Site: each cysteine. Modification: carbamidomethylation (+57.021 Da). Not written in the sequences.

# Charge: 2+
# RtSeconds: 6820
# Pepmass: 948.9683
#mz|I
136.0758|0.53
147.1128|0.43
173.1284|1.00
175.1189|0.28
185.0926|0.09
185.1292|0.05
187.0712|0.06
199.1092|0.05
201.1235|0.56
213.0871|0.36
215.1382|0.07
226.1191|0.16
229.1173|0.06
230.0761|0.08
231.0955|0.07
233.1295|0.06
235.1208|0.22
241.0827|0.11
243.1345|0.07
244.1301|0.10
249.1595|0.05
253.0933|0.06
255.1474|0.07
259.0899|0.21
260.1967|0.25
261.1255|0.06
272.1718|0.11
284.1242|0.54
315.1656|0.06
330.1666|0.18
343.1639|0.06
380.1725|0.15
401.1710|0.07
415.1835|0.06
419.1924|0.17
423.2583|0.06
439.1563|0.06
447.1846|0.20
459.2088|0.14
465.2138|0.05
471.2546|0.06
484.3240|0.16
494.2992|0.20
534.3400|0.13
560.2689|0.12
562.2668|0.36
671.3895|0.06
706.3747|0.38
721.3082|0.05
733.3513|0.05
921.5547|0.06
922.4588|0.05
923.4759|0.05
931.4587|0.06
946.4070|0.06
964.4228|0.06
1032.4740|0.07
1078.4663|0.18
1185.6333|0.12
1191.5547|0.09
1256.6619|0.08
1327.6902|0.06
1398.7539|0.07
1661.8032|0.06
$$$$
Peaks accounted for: 147.11 = y1 +K; 260.20 = y2 +I; 423.26 = y3 +Y; 494.30 = y4 +A; 706.37 = y6 +PD; 201.12 = b2 +SL; 330.17 = b3 +E; 459.21 = b4 +E; 721.31 = b6 +FD; 964.42 = b8 +KD; 1078.47 = b9 +N; 1191.55 = b10 +I; 946.41 = b8-H2O; 173.13 = a2; 185.09 = internal PD-CO; 187.07 = internal DA; 213.09 = internal PD; 215.14 = internal LE-CO; 230.08 = internal DN; 243.13 = internal LE; 244.13 = internal DK; 284.12 = internal PDA; 343.16 = internal DNI; 447.18 = internal PDAY; 471.25 = internal KDNI; 560.27 = internal PDAYI; 136.08 = Y immonium
Shortlist:
1. SLEEFDKDNIPDAYIK (prob. 0.99)
PTMs: none; Bonds covered: 11 of 15; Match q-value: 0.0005; Source protein: AAA+ ATPase domain-containing protein (CHLRE_14g627576v5, A0A2K3CYE9); Protein positions: 2890-2905; Taxon: Chlamydomonas reinhardtii; Stretches of unproven order: S1-L2, F5-D6, K7-D8, P11-D12

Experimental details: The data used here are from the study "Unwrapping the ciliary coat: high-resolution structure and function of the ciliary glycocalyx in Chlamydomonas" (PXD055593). Biological source: Chlamydomonas reinhardtii. Sample conditions: strain: M32; genotype: wild type; material: isolated cilia. The peptides come from proteins digested with trypsin. Acquisition: HCD on Q Exactive HF.